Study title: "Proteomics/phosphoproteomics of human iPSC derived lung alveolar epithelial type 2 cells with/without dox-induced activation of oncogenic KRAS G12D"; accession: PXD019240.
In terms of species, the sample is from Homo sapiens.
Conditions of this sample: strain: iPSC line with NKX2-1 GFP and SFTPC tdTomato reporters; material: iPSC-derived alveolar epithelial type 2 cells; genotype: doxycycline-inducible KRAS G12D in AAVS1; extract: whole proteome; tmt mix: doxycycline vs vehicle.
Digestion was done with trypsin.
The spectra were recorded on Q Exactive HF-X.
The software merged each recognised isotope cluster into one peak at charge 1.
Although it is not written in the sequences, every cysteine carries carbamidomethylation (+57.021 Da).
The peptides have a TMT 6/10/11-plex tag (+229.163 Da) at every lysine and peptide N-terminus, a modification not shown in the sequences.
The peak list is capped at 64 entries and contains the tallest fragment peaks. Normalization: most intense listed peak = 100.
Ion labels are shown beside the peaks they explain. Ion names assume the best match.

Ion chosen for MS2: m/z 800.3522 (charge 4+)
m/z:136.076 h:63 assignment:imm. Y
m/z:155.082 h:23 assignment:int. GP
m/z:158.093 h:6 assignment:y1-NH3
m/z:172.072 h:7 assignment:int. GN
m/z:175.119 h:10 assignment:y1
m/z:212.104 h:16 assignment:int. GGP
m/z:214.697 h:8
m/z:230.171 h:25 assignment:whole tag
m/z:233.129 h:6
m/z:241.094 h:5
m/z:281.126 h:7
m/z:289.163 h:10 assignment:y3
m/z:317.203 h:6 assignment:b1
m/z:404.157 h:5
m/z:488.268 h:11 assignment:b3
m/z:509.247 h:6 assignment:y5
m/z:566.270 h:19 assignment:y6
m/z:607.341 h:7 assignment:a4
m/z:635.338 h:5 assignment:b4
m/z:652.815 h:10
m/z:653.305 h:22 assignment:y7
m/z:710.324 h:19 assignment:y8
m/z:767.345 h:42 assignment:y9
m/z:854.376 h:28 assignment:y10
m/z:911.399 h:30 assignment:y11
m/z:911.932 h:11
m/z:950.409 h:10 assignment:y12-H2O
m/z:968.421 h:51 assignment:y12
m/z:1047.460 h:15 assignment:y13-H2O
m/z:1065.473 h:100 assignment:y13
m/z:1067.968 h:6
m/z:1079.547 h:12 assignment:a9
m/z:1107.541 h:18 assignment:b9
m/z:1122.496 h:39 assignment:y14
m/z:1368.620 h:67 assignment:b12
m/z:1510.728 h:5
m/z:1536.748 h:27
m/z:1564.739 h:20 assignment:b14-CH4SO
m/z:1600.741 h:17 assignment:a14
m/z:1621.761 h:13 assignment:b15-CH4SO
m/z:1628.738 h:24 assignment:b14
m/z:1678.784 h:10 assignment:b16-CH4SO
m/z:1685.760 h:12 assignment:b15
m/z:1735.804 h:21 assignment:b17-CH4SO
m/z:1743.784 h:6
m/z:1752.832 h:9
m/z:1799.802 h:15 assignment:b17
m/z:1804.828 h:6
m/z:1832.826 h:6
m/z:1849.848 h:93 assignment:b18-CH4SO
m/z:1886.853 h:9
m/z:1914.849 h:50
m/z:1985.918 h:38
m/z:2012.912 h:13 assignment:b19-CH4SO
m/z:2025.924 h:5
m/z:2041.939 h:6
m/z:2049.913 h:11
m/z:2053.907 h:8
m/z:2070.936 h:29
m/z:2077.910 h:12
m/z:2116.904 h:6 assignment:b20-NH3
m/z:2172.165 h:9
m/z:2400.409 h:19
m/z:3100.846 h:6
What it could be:
1. SGNFGGSRN(deam)M(ox)GGPYGGGNYGPGGSGGSGGYGGR: high, 90%
2. SGNFGGSR(cit)NM(ox)GGPYGGGNYGPGGSGGSGGYGGR: very low, 5%
Same sequence; the site is what is uncertain.
Modifications: deamidation on N9 and oxidation on M10
Monoisotopic mass: 3197.3808 Da
Precursor error: -0.4 ppm
Intensity explained: 74%
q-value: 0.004
Protein match: Heterogeneous nuclear ribonucleoproteins A2/B1 (HNRNPA2B1, P22626)